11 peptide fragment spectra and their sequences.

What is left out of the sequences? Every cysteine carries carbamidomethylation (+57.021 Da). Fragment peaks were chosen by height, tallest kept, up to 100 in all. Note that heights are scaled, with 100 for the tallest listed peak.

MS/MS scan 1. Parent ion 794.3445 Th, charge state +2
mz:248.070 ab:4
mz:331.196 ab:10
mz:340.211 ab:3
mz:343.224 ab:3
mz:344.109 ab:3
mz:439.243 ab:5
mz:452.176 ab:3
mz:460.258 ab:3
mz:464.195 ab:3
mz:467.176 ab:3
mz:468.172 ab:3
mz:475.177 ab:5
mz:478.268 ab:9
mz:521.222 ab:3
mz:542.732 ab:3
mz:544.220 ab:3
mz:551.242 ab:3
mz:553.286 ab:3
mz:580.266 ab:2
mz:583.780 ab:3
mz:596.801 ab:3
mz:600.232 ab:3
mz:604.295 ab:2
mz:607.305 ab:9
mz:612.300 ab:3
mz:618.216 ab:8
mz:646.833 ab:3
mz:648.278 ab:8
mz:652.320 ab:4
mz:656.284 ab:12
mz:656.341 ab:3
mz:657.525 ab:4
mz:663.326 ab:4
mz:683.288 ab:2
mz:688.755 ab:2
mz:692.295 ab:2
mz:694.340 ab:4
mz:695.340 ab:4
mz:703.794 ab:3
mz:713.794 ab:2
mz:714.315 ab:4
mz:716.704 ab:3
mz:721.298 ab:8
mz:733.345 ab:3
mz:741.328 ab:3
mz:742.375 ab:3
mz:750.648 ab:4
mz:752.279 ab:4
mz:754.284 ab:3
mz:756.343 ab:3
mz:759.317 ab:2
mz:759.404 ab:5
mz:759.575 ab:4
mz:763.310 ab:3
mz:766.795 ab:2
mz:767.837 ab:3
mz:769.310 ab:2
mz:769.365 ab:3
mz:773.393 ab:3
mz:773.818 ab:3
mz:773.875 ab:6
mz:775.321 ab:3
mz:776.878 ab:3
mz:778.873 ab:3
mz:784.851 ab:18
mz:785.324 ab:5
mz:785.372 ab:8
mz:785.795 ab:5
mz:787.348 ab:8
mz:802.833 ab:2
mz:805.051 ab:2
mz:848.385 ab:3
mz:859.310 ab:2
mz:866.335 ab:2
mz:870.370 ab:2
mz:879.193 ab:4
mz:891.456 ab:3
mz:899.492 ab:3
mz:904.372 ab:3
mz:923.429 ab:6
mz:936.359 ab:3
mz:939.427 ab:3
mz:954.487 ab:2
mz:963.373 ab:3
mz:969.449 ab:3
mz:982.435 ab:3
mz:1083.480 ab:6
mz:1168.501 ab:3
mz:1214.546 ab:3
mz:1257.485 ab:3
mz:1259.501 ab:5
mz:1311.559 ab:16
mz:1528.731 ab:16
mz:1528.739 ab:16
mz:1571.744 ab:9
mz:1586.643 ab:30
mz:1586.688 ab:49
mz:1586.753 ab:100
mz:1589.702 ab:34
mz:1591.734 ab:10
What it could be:
1) FEGGNTCQSEFPSK, fairly high
Modified residues: only the fixed ones
Explained intensity: 13%
Cleavages seen: 7 of 13
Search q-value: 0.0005
Protein: PHD finger protein 3 (Phf3, B2RQG2)
Precursor neutral mass: 1586.674 Da
Interpreted peaks: 331.196 [y3], 460.258 [y4-H2O], 478.268 [y4], 607.305 [y5], 656.284 [y12^2], 694.340 [y6], 785.324 [parent-H2O^2], 963.373 [b9-H2O], 982.435 [y8], 1083.480 [y9], 1257.485 [b11], 1311.559 [y12]

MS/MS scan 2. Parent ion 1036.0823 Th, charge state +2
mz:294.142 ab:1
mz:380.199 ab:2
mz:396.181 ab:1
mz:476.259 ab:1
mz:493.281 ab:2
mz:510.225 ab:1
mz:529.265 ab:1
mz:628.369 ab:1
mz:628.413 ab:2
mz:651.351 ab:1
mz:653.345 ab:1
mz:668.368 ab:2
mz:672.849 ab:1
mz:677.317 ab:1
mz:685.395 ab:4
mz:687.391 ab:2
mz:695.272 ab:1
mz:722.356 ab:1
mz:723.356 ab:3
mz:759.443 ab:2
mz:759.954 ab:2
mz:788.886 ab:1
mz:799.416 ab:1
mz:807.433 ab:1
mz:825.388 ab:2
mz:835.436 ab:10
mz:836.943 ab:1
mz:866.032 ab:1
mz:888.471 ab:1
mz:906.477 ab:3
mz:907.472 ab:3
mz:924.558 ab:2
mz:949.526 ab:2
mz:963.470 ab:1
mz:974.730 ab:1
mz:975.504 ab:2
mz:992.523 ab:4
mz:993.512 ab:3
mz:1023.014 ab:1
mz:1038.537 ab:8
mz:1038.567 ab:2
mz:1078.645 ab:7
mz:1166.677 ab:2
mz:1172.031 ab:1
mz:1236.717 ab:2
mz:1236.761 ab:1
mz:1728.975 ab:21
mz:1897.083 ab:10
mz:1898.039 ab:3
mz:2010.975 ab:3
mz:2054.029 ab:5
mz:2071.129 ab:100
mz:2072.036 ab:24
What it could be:
1) SSPAPNPALASPGPAQLQLVR, fairly high
Modified residues: none
Explained intensity: 26%
Cleavages seen: 9 of 20
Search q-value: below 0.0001
Protein: KN motif and ankyrin repeat domain-containing protein 3 (Kank3, Q9Z1P7)
Precursor neutral mass: 2070.150 Da
Interpreted peaks: 493.281 [int(PNPAL)], 628.413 [y5], 722.356 [b8], 759.443 [y15^2], 835.436 [b9], 888.471 [b10-H2O], 906.477 [b10], 924.558 [y8], 975.504 [b11-H2O], 993.512 [b11], 1078.645 [y10], 1236.717 [y12], 1728.975 [y17], 1897.083 [y19]

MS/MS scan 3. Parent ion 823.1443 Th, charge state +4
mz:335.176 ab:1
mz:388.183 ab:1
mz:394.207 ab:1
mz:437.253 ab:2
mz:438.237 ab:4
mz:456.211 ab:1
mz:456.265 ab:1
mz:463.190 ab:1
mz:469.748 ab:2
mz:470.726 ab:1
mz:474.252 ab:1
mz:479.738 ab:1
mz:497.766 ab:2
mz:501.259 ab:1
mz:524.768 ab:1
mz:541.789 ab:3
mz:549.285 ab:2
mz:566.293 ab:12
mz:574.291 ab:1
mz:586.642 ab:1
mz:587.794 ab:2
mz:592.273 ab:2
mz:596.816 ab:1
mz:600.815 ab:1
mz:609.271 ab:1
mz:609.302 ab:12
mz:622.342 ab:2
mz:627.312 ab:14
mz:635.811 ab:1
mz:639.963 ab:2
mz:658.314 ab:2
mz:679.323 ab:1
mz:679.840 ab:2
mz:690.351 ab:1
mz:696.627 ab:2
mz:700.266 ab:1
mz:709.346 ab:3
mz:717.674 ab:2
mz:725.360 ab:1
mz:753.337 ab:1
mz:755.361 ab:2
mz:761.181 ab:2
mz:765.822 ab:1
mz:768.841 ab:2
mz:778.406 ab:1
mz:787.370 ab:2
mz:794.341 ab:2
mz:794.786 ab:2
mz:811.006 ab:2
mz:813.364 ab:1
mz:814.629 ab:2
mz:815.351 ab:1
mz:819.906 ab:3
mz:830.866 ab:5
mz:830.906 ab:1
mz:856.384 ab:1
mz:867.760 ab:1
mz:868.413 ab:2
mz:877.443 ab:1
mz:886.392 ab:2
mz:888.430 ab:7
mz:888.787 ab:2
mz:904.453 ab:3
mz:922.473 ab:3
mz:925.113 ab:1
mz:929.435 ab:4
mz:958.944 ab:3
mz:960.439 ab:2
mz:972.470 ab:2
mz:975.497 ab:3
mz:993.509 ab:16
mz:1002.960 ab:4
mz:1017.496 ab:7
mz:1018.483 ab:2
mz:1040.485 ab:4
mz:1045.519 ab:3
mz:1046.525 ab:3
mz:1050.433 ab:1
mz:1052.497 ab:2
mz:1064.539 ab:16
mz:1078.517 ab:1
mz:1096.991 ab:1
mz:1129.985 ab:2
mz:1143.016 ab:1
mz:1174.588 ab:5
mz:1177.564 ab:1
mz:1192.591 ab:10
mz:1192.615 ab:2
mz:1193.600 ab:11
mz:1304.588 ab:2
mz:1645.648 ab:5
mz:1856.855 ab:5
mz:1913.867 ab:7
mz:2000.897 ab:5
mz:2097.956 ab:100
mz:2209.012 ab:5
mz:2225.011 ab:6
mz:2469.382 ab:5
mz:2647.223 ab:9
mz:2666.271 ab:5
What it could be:
1) EKGPSQPPTAAQPSGPVNM[Oxidation]EETRPEGGYFSK, fairly high
Modified residues: oxidation on M19
Explained intensity: 63%
Cleavages seen: 12 of 30
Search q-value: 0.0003
Protein: PALM2-AKAP2 fusion protein (Pakap, O54931)
Precursor neutral mass: 3288.548 Da
Interpreted peaks: 394.207 [b4-H2O], 438.237 [int(PPTAA)], 566.293 [int(PPTAAQ)], 587.794 [b12-H2O^2], 609.302 [b6-H2O], 627.312 [b6], 635.811 [y11^2], 658.314 [y6], 679.840 [b14-H2O^2], 787.370 [y7], 830.866 [y14^2], 888.430 [y25^3], 904.453 [b9-H2O], 922.473 [b9], 975.497 [b10-H2O], 993.509 [b10], 1040.485 [y19-H2O^2], 1046.525 [b11-H2O], 1064.539 [b11], 1174.588 [b12-H2O], 1192.591 [b12], 1193.600 [b12 M+1], 1856.855 [y16], 1913.867 [y17], 2000.897 [y18], 2097.956 [y19], 2209.012 [y20-NH3]

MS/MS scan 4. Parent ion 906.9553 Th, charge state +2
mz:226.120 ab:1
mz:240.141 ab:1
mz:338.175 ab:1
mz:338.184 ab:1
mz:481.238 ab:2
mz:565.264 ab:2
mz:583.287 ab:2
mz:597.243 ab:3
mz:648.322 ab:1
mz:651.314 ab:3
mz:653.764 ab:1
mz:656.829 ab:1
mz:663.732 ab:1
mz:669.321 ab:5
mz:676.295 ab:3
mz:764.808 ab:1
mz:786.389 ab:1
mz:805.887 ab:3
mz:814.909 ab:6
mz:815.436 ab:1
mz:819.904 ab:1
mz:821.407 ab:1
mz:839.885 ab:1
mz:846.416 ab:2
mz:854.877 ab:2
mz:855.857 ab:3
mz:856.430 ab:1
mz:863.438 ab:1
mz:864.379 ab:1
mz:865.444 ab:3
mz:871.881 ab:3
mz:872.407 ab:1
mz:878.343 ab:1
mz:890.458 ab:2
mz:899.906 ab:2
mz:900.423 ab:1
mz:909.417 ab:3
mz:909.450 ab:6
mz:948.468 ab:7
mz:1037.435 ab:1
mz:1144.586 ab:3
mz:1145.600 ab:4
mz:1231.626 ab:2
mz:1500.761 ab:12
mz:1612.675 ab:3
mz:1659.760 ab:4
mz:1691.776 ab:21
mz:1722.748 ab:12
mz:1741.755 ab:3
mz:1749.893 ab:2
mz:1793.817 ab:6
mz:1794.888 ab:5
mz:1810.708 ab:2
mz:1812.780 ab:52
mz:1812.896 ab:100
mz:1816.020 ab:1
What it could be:
1) SPQPATSPVPSETSQTAK, fairly high
Modified residues: none
Explained intensity: 47%
Cleavages seen: 7 of 17
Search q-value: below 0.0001
Protein: Unconventional myosin-XVIIIa (Myo18a, A0A4Y5WWJ7)
Precursor neutral mass: 1811.896 Da
Interpreted peaks: 481.238 [b5], 565.264 [b6-NH3], 651.314 [b7-H2O], 669.321 [b7], 814.909 [y16^2], 863.438 [y17^2], 865.444 [b9], 948.468 [y9], 1144.586 [y11], 1231.626 [y12], 1500.761 [y15], 1812.896 [parent]

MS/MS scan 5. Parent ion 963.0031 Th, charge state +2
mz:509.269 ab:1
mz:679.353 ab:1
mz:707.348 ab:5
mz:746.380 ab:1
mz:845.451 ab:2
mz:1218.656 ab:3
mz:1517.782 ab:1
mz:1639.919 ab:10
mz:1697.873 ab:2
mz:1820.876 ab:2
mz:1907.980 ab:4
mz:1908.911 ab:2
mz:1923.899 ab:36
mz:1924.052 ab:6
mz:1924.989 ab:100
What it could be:
1) VQGIDGHPYIVLNNTER, fairly high
Modified residues: none
Explained intensity: 65%
Cleavages seen: 4 of 16
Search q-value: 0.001
Protein: Cingulin-like protein 1 (Cgnl1, Q6AW69)
Precursor neutral mass: 1923.992 Da
Interpreted peaks: 679.353 [a7], 707.348 [b7], 746.380 [y6], 845.451 [y7], 1218.656 [y10], 1697.873 [y15], 1924.989 [parent]

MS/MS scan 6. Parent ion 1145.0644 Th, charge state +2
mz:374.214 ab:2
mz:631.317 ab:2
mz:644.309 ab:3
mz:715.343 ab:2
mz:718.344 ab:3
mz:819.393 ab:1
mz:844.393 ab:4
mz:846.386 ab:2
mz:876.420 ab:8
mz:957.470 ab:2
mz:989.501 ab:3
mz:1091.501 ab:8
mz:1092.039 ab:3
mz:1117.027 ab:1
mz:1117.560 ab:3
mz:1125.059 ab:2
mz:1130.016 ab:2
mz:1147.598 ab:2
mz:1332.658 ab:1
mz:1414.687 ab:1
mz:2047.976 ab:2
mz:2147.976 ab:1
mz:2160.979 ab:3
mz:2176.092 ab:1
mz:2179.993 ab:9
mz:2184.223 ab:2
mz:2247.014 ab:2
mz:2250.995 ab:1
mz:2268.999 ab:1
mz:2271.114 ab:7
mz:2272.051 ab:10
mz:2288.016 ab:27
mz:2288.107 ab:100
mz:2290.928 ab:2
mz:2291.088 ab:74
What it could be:
1) LQECIAELSQQLGTSEQAQR, fairly high
Modified residues: only the fixed ones
Explained intensity: 12%
Cleavages seen: 12 of 19
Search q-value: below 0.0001
Precursor neutral mass: 2288.114 Da
Interpreted peaks: 374.214 [y3], 631.317 [y5], 644.309 [b5], 715.343 [b6], 718.344 [y6], 819.393 [y7], 844.393 [b7], 876.420 [y8], 957.470 [b8], 989.501 [y9], 1117.560 [y10], 1332.658 [y12], 2047.976 [y18]

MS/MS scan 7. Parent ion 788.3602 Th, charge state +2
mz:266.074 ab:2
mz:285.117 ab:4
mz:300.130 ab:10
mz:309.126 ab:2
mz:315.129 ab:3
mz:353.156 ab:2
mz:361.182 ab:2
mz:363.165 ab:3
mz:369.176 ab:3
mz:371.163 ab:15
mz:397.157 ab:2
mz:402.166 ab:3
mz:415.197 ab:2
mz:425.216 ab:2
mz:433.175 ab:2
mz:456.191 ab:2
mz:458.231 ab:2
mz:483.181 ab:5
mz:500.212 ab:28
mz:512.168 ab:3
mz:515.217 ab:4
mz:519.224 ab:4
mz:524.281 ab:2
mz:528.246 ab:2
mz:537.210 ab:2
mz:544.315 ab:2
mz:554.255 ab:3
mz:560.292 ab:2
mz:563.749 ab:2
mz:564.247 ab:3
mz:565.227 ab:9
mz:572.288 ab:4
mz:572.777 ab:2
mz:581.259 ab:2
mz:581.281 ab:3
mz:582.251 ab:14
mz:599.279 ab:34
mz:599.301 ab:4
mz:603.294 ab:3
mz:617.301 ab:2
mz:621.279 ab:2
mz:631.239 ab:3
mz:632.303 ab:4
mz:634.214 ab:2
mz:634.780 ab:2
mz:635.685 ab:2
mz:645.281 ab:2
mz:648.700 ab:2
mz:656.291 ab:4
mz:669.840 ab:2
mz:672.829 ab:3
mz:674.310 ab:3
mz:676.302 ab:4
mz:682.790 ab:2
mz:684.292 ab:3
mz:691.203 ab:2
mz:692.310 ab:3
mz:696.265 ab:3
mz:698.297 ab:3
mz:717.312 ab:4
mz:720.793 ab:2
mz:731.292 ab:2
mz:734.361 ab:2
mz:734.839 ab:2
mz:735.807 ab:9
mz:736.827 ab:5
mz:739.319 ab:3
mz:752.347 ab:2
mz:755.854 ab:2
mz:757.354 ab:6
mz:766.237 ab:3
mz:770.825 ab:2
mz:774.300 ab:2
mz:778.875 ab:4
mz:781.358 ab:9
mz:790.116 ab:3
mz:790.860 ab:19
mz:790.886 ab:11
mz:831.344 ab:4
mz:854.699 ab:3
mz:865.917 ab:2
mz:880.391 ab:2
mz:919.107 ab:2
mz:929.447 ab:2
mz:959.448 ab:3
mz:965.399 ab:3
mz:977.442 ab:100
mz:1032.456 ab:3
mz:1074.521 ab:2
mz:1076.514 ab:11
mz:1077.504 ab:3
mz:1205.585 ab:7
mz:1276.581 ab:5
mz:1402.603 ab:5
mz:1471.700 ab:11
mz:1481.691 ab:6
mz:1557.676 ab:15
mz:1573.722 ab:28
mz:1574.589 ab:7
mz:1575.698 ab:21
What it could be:
1) NANAEVPSTTEDAEK, fairly high
Modified residues: none
Explained intensity: 40%
Cleavages seen: 6 of 14
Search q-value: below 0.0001
Protein: Axin-1 (Axin1, O35625)
Precursor neutral mass: 1574.706 Da
Interpreted peaks: 300.130 [b3], 315.129 [int(NAE)], 353.156 [b4-H2O], 371.163 [b4], 483.181 [b5-NH3], 500.212 [b5], 581.259 [b6-H2O], 582.251 [b6-NH3], 599.279 [b6], 692.310 [y6], 880.391 [y8], 977.442 [y9], 1076.514 [y10], 1276.581 [y12]

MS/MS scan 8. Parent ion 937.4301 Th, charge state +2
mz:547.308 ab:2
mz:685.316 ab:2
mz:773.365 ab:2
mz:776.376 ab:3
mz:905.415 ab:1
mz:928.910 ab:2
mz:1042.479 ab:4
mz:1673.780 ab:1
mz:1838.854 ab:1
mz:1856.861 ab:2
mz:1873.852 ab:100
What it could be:
1) AEQENLFHENDCIVR, fairly high
Modified residues: only the fixed ones
Explained intensity: 98%
Cleavages seen: 7 of 14
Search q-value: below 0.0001
Protein: Partitioning defective 3 homolog (Pard3, Q99NH2)
Precursor neutral mass: 1872.846 Da
Interpreted peaks: 547.308 [y4], 685.316 [b6], 773.365 [y12^2], 776.376 [y6], 905.415 [y7], 928.910 [parent-NH3^2], 1042.479 [y8], 1673.780 [y13], 1873.852 [parent]

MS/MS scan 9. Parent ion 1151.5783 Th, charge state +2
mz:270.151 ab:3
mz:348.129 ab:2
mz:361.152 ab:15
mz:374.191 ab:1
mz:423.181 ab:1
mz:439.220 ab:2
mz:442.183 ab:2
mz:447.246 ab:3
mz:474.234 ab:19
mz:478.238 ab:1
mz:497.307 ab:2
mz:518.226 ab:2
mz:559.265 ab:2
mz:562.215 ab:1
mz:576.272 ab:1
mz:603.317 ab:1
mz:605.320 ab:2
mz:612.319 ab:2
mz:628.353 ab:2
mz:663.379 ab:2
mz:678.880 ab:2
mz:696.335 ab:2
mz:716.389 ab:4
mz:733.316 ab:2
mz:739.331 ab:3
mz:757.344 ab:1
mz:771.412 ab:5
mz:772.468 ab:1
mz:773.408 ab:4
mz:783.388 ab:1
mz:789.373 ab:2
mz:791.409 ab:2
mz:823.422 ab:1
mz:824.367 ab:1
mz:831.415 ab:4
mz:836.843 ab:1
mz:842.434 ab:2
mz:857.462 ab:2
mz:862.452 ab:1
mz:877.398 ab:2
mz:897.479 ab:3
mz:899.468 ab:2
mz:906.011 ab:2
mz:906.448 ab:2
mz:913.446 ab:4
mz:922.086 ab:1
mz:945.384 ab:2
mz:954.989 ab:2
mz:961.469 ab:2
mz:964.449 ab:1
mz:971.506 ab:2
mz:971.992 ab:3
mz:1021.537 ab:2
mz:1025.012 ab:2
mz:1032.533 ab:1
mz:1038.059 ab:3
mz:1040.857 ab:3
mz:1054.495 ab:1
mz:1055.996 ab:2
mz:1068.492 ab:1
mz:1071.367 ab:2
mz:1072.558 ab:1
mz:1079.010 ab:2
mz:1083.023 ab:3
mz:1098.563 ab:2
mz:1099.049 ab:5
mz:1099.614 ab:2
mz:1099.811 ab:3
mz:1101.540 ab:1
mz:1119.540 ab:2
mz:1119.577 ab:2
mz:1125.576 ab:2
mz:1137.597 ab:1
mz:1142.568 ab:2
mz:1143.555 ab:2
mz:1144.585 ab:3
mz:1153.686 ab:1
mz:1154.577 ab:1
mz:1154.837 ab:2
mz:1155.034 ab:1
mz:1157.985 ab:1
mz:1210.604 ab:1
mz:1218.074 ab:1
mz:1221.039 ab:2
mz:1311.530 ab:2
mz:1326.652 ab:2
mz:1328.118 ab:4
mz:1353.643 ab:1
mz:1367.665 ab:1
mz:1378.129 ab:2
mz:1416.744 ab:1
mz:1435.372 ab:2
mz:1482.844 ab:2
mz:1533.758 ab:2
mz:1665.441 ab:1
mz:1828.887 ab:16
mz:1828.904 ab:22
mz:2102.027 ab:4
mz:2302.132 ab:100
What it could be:
1) TCVIPSISENELQDLEQQAK, fairly high
Modified residues: only the fixed ones
Explained intensity: 48%
Cleavages seen: 9 of 19
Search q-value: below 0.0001
Protein: Bifunctional 3'-5' exonuclease/ATP-dependent helicase WRN (Wrn, O09053)
Precursor neutral mass: 2301.142 Da
Interpreted peaks: 361.152 [b3], 474.234 [b4], 603.317 [y5], 716.389 [y6], 771.412 [b7], 831.415 [y7], 906.448 [y16-NH3^2], 971.506 [y17^2], 1072.558 [y9], 1101.540 [b10], 1142.568 [parent-H2O^2], 1828.887 [b16], 2302.132 [parent]

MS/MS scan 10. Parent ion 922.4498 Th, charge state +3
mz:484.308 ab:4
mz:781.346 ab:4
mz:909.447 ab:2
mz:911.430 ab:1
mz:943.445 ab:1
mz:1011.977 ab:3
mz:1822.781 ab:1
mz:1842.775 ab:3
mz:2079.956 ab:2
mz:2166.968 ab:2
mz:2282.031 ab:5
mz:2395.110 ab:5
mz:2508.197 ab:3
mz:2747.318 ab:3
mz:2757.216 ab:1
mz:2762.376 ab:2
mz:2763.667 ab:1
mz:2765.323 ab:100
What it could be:
1) GSIILDSGHLSTASSSDDLKGEEGSFR, fairly high
Modified residues: none
Explained intensity: 91%
Cleavages seen: 9 of 26
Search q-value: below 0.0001
Protein: Unconventional myosin-XVIIIa (Myo18a, Q9JMH9)
Precursor neutral mass: 2764.328 Da
Interpreted peaks: 484.308 [b5], 781.346 [y7], 909.447 [y8], 943.445 [y18^2], 1011.977 [y19^2], 2079.956 [y20], 2166.968 [y21], 2282.031 [y22], 2395.110 [y23], 2508.197 [y24], 2765.323 [parent]

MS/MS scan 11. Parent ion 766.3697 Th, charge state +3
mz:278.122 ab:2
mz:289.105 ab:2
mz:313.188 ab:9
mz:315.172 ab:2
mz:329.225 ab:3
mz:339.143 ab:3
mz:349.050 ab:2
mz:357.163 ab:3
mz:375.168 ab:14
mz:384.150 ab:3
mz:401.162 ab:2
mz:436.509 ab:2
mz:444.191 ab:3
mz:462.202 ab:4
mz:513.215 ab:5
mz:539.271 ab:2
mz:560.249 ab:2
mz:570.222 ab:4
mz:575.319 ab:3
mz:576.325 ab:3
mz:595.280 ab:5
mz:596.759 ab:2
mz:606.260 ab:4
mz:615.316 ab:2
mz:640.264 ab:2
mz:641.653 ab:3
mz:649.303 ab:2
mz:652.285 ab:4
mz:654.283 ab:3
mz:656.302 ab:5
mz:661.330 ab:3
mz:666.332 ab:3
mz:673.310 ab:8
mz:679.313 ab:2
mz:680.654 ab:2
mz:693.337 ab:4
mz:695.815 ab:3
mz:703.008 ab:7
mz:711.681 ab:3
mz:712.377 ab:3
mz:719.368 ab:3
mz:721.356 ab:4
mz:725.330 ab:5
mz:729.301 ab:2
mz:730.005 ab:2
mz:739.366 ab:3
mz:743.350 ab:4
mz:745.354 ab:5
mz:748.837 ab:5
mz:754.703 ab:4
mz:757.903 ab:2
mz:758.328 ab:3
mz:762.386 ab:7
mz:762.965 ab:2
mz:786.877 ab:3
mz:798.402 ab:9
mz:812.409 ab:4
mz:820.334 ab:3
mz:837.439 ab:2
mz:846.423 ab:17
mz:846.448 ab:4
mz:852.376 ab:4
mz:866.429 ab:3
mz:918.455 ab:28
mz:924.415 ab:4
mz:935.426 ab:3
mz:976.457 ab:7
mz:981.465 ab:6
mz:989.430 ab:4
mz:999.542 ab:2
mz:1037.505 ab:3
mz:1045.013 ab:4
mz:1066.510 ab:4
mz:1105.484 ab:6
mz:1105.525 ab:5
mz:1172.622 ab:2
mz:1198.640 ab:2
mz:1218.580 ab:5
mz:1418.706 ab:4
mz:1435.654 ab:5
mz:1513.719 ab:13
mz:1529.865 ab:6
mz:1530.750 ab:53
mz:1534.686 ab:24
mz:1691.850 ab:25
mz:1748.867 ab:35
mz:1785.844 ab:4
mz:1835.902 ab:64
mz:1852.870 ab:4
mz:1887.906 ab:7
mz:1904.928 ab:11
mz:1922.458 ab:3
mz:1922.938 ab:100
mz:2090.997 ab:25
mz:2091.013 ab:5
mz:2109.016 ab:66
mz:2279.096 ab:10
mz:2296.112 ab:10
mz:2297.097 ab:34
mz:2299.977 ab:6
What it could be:
1) STWSSGPASHTQASLSHELWK, high
Modified residues: none
Explained intensity: 55%
Cleavages seen: 11 of 20
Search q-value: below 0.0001
Protein: Trinucleotide repeat-containing gene 6C protein (Tnrc6c, Q3UHC0)
Precursor neutral mass: 2296.087 Da
Interpreted peaks: 375.168 [b3], 444.191 [b4-H2O], 462.202 [b4], 575.319 [y4], 606.260 [b6], 641.653 [y18^3], 712.377 [y5], 762.386 [y13^2], 846.423 [y15^2], 866.429 [y16-NH3^2], 918.455 [y17^2], 999.542 [y8], 1105.525 [y20^2], 1198.640 [y10], 1418.706 [y12-H2O], 1691.850 [y15], 1748.867 [y16], 1835.902 [y17], 1904.928 [y18-H2O], 1922.938 [y18], 2090.997 [y19-H2O], 2109.016 [y19], 2297.097 [parent]

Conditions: Biological source: Mus musculus. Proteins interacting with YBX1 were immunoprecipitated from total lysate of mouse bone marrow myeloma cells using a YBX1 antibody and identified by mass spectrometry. Conditions of this sample: material: bone marrow myeloma cells; treatment: immunoprecipitation with anti-YBX1 antibody; extract: YBX1 immunoprecipitate, in-gel trypsin digest. The digest was prepared with trypsin. Which instrument and fragmentation? Q Exactive HF and CID.